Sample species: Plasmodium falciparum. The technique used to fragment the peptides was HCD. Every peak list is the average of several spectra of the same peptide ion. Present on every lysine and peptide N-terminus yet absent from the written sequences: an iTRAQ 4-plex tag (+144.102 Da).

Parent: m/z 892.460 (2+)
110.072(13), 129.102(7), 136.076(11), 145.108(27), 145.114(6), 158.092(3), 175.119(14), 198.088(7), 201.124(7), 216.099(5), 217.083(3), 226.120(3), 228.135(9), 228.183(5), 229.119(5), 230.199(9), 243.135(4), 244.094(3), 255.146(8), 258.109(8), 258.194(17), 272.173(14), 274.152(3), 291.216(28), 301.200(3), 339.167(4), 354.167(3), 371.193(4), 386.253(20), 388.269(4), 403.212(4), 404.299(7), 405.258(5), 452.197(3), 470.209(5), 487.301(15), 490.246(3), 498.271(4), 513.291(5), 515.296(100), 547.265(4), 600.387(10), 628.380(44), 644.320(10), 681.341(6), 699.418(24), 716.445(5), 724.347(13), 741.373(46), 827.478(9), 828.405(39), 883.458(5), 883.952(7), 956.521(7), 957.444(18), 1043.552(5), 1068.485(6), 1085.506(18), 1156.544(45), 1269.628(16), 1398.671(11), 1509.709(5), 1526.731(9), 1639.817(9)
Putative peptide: LQEIAQESPPGSMPR
Posterior probability: 0.99
Modified residues: only the fixed ones | Calculated mass: 1782.9056 Da | Explained intensity: 79% | Bonds covered: 14 of 14
Annotation:
| m/z | ion |
|---|---|
| 515.296 | b3 |
| 741.373 | y7 |
| 1156.544 | y11 |
| 628.380 | b4 |
| 828.405 | y8 |
| 145.108 | cleaved tag |
| 699.418 | b5 |
| 386.253 | b2 |
| 1085.506 | y10 |
| 957.444 | y9 |
| 258.194 | b1 |
| 1269.628 | y12 |
| 487.301 | a3 |
| 175.119 | y1 |
| 272.173 | y2 |
| 724.347 | y7-17 |
| 1398.671 | y13 |
| 644.320 | y6 |
| 600.387 | a4 |
| 827.478 | b6 |
| 230.199 | a1 |
| 1526.731 | y14 |
| 255.146 | y2-17 |
| 258.109 | internal QE |
| 956.521 | b7 |
| 883.952 | precursor-17(2+) |
| 1068.485 | y10-17 |
| 1043.552 | b8 |
| 1509.709 | y14-17 |
| 883.458 | precursor-18(2+) |
| 470.209 | internal PPGSM |
| 371.193 | y7(2+) |
| 403.212 | y3 |
| 339.167 | internal SPPG |
| 243.135 | internal EI |
| 498.271 | b3-17 |
| 547.265 | y5 |
| 158.092 | y1-17 |
| 490.246 | y4 |
| 217.083 | internal ES |